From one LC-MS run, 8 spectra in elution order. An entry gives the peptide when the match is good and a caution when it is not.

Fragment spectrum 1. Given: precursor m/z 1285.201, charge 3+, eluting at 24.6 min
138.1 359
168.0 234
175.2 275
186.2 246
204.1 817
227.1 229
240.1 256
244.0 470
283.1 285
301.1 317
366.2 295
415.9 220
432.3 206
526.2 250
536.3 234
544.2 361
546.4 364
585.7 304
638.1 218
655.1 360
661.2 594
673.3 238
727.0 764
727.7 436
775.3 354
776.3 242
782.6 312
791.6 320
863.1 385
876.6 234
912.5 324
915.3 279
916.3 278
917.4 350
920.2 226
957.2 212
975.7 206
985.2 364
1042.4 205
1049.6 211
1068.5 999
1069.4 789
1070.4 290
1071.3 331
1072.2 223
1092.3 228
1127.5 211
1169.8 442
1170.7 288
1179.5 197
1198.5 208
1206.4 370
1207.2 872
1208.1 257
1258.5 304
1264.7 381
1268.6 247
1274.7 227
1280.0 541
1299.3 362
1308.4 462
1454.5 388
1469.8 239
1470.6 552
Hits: {"DQGN(deam)QEQDPNISNGEEEEEKEPGEVGTHN(deam)DNQER": "35%", "DQGN(deam)QEQDPNISN(deam)GEEEEEKEPGEVGTHNDNQER": "35%", "DQGNQ(deam)EQDPNISNGEEEEEKEPGEVGTHN(deam)DNQER": "10%", "DQGNQ(deam)EQDPNISN(deam)GEEEEEKEPGEVGTHNDNQER": "10%"}
The doubt is over which residue is modified.
Ions assigned (first sequence): 175.2 y1, 432.3 y3, 546.4 y4, 661.2 y5, 1071.3 y9, 536.3 y9(2+), 585.7 y10(2+), 1299.3 y11, 920.2 y16(2+), 985.2 y17(2+), 1049.6 y18(2+), 1207.2 y21(2+), 1469.8 y26(2+), 244.0 b2, 301.1 b3, 415.9 b4, 544.2 b5, 673.3 b6, 227.1 b2-NH3, 283.1 b3-H2O, 526.2 b5-H2O, 655.1 b6-H2O, 1127.5 b10 or b20-H2O(2+), 1072.2 y9 isotope

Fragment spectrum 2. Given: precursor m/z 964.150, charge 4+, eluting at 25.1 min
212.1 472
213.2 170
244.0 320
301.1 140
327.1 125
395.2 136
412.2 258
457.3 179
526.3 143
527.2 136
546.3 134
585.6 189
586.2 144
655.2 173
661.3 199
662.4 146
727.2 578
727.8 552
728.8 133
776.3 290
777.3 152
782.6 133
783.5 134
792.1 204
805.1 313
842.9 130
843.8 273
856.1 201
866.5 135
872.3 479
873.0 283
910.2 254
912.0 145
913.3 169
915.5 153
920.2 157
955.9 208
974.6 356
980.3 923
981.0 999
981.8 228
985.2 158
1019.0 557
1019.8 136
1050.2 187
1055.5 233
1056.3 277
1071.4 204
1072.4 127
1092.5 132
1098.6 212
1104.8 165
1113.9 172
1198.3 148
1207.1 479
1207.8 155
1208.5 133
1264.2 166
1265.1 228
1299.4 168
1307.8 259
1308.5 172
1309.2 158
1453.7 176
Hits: {"DQGNQEQDPNISN(deam)GEEEEEKEPGEVGTHN(deam)DNQER": "50%", "DQGNQ(deam)EQDPNISNGEEEEEKEPGEVGTHN(deam)DNQER": "15%", "DQGNQEQDPN(deam)ISNGEEEEEKEPGEVGTHN(deam)DNQER": "10%", "DQGN(deam)QEQDPNISNGEEEEEKEPGEVGTHN(deam)DNQER": "5%"}
The doubt is over which residue is modified.
Ions assigned (first sequence): 546.3 y4, 661.3 y5, 776.3 y6, 913.3 y7, 457.3 y7(2+), 1071.4 y9, 1299.4 y11, 1453.7 y13, 727.2 y13(2+), 856.1 y15(2+), 985.2 y17(2+), 1113.9 y19(2+), 1207.1 y21(2+), 805.1 y21(3+), 872.3 y23(3+), 910.2 y24(3+), 980.3 y26(3+), 1019.0 y27(3+), 244.0 b2, 301.1 b3, 915.5 b8, 655.2 b6-NH3, 1308.5 b12-H2O or y23(2+), 777.3 y6 isotope

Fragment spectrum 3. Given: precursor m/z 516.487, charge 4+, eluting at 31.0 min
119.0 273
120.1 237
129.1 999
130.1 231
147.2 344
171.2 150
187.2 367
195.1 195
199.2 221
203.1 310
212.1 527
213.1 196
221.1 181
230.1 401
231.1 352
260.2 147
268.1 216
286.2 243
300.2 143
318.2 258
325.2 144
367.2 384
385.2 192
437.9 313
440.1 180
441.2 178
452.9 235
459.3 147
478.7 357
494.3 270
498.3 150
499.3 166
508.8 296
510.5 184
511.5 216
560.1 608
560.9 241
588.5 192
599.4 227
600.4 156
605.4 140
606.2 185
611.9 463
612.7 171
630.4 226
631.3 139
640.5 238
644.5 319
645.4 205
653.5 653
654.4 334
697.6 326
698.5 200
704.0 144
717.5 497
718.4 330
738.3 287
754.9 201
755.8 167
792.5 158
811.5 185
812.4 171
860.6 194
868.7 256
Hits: {"TQPN(deam)LDNC(cam)PFHDQ(deam)PHLK": "45%", "TQPNLDN(deam)C(cam)PFHDQ(deam)PHLK": "35%", "TQ(deam)PNLDNC(cam)PFHDQ(deam)PHLK": "5%"}
The doubt is over which residue is modified.
Ions assigned (first sequence): 147.2 y1, 260.2 y2, 199.2 y3(2+), 494.3 y4, 738.3 y6, 560.1 y9(2+), 640.5 y10(2+), 697.6 y11(2+), 754.9 y12(2+), 811.5 y13(2+), 868.7 y14(2+), 611.9 y15(3+), 230.1 b2, 129.1 y1-H2O, 605.4 y5-H2O, 212.1 b2-H2O

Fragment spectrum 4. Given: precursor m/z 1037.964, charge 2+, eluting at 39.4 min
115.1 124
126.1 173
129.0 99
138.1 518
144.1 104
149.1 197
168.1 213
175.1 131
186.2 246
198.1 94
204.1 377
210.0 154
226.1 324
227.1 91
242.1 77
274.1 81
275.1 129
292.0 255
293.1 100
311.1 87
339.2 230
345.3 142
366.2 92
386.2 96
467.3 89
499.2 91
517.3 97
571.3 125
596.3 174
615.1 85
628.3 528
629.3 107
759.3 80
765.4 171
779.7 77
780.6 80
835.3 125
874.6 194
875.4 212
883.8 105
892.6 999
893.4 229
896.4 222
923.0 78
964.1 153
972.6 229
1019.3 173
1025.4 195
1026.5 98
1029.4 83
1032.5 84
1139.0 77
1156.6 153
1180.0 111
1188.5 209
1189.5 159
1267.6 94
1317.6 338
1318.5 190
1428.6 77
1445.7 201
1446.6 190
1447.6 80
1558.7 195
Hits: {"MC(cam)PQLQQ(deam)YEMHGPEGLR": "60%", "MC(cam)PQLQ(deam)QYEMHGPEGLR": "35%"}
The doubt is over which residue is modified.
Ions assigned (first sequence): 175.1 y1, 345.3 y3, 571.3 y5, 628.3 y6, 765.4 y7, 896.4 y8, 1025.4 y9, 1188.5 y10, 1317.6 y11, 1445.7 y12, 1558.7 y13, 779.7 y13(2+), 892.6 y15(2+), 972.6 y16(2+), 292.0 b2, 517.3 b4, 1428.6 y12-NH3, 274.1 b2-H2O, 499.2 b4-H2O, 629.3 y6 isotope, 1026.5 y9 isotope, 1189.5 y10 isotope, 1318.5 y11 isotope, 1446.6 y12 isotope

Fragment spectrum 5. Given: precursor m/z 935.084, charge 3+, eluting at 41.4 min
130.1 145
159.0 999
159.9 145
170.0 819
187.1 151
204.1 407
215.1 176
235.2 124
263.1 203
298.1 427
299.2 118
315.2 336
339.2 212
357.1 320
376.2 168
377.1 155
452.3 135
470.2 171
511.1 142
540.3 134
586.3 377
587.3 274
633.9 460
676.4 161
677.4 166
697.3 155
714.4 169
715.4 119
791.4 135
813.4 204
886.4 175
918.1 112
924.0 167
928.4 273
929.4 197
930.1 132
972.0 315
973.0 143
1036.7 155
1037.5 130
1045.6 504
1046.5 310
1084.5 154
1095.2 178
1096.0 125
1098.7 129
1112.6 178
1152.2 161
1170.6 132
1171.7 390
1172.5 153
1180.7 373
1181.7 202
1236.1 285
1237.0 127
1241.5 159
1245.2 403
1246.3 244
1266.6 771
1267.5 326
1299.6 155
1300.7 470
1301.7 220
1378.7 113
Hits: {"WQQ(deam)GNVFSC(cam)SVMHEALHNHYTQ(deam)K": "65%", "WQQGN(deam)VFSC(cam)SVMHEALHNHYTQ(deam)K": "30%"}
The doubt is over which residue is modified.
Ions assigned (first sequence): 540.3 y4, 677.4 y5, 339.2 y5(2+), 791.4 y6, 1112.6 y9, 1241.5 y10, 1378.7 y11, 972.0 y16(2+), 1045.6 y17(2+), 1095.2 y18(2+), 1152.2 y19(2+), 1180.7 y20(2+), 1245.2 y21(2+), 315.2 b2, 714.4 b6, 130.1 y1-NH3, 1171.7 y20-H2O(2+), 1236.1 y21-H2O(2+), 298.1 b2-NH3, 697.3 b6-NH3 or y17(3+), 928.4 y7 or y15(2+), 159.0 immonium W

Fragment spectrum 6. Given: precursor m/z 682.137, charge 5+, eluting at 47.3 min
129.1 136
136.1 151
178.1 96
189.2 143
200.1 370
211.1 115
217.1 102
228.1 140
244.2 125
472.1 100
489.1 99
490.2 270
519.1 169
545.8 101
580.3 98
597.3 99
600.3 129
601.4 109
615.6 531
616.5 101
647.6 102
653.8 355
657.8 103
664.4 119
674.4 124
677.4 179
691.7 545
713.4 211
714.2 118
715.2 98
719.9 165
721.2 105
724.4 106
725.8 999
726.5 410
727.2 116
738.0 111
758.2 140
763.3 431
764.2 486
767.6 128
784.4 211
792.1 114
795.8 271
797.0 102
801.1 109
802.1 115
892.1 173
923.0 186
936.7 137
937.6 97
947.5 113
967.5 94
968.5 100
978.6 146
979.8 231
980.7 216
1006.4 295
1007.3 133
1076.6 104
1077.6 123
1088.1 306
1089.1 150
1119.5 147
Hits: {"NLNEKDYELLCLDGTRKPVEEYANCHLAR": "90%"}
Ions assigned: 713.4 y6, 784.4 y7, 947.5 y8, 1076.6 y9, 923.0 y16(2+), 615.6 y16(3+), 653.8 y17(3+), 691.7 y18(3+), 1088.1 y19(2+), 725.8 y19(3+), 763.3 y20(3+), 228.1 b2, 1006.4 b8, 1119.5 b9, 211.1 b2-NH3, 802.1 b14-H2O(2+), 200.1 a2, 979.8 y25(3+) or y17(2+), 136.1 immonium Y, 1007.3 b8 isotope

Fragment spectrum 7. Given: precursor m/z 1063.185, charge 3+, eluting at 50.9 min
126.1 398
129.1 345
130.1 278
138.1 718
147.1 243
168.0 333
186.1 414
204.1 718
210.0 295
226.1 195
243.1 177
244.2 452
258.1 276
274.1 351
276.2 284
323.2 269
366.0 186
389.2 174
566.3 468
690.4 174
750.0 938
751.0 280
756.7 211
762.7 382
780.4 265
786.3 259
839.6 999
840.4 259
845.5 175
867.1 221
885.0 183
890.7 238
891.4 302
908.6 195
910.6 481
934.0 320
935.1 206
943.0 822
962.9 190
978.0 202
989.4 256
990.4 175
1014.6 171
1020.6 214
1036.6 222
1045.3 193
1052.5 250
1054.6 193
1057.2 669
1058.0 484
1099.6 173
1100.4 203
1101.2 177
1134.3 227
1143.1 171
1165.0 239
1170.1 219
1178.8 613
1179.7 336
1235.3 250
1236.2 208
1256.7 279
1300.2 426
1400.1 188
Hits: {"KEEEGSANRRPEDQELESLSAIEAELEK selected as M+1": "85%"}
Ions assigned: 147.1 y1, 276.2 y2, 389.2 y3, 989.4 y9, 891.4 y24(3+), 258.1 b2, 366.0 b7(2+), 750.0 b13(2+), 1099.6 b19(2+), 1143.1 b20(2+), 762.7 b20(3+), 1178.8 b21(2+), 786.3 b21(3+), 1235.3 b22(2+), 867.1 b23(3+), 890.7 b24(3+), 1400.1 b25(2+), 129.1 y1-H2O, 1057.2 parent-H2O(3+), 990.4 y9 isotope

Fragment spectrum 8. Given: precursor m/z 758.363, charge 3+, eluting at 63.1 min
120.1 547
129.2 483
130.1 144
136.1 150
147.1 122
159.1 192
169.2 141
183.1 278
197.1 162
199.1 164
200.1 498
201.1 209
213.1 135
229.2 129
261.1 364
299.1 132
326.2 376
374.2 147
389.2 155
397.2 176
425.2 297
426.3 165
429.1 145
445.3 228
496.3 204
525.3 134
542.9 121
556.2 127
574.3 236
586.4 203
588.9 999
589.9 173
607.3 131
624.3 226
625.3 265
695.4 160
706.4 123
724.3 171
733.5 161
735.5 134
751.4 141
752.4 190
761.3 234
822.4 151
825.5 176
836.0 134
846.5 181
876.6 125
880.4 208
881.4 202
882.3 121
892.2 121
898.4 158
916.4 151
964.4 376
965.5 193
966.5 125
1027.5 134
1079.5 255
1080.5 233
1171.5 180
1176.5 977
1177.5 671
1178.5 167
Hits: {"AQ(deam)PVQVAEGSEPDGFWEALGGK": "60%", "AQPVQ(deam)VAEGSEPDGFWEALGGK": "25%"}
The doubt is over which residue is modified.
Ions assigned (first sequence): 147.1 y1, 261.1 y3, 374.2 y4, 445.3 y5, 574.3 y6, 964.4 y9, 1079.5 y10, 1176.5 y11, 588.9 y11(2+), 825.5 y16(2+), 397.2 b4, 525.3 b5, 624.3 b6, 695.4 b7, 129.2 y1-H2O, 556.2 y6-H2O, 183.1 b2-H2O, 752.4 parent-H2O(3+), 120.1 immonium F, 159.1 immonium W, 965.5 y9 isotope, 1177.5 y11 isotope

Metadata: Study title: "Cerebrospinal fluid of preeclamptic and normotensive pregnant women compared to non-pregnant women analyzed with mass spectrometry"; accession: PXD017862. Biological source: Homo sapiens. Conditions of this sample: material: cerebrospinal fluid; clinical group: non-pregnant. The enzyme used for digestion was trypsin. Instrument: Orbitrap Fusion Lumos; fragmentation: HCD. The fragment scans are low resolution (about ±0.5 m/z).